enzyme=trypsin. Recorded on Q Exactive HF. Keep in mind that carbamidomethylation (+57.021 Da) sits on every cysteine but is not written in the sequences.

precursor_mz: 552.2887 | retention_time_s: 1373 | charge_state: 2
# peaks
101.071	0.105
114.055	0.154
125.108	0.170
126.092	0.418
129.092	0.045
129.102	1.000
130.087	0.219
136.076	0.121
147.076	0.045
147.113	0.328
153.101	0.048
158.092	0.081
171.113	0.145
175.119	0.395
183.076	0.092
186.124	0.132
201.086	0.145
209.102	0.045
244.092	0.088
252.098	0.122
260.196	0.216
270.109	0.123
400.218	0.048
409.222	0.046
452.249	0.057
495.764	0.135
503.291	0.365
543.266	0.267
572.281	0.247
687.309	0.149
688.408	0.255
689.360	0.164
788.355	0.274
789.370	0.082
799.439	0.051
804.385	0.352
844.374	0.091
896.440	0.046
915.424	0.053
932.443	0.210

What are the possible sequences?
(+42.01)-ASSQGKNELK (prob. 99%)

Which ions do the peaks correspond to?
{"101.071": "immonium Q", "114.055": "b1", "129.102": "y1-H2O", "130.087": "y1-NH3", "147.113": "y1", "183.076": "b2-H2O", "201.086": "b2", "260.196": "y2", "270.109": "b3-H2O", "400.218": "y7-NH3++", "452.249": "y8++", "495.764": "y9++", "688.408": "y6", "799.439": "y7-NH3", "844.374": "b8"}
Likely co-fragmented peptide: EGKTDYYAR (2+), giving y1 175.119, y3 409.222, y4 572.281, y5 687.309, y6 788.355